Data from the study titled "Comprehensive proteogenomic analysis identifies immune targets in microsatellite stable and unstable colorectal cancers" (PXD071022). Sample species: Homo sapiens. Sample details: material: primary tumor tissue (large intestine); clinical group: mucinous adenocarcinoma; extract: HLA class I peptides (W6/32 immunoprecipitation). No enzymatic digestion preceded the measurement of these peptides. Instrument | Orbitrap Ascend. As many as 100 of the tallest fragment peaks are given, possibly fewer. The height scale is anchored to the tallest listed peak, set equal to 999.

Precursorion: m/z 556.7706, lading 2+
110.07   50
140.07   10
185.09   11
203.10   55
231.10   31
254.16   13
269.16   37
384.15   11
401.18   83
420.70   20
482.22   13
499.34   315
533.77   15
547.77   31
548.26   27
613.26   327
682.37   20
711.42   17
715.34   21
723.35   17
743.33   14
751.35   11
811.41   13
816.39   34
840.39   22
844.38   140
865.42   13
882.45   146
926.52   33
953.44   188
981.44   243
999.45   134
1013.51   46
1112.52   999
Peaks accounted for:
269.16 y2
682.37 y5
811.41 y6
882.45 y7
231.10 b2
715.34 b6
844.38 b7
981.44 b8
865.42 y7-NH3
482.22 b8-H2O++
203.10 a2
816.39 a7
953.44 a8
547.77 p-H2O++
548.26 p-NH3++
110.07 imm H
ID: TEAERQEHI
Probability correct: 99%
Theoretical neutral mass: 1111.5258 Da
Precursor mass error: +0.8 ppm
Bond coverage: 6 of 8
Source protein: Dedicator of cytokinesis protein 4 (DOCK4, Q8N1I0)
Position in protein: 690-698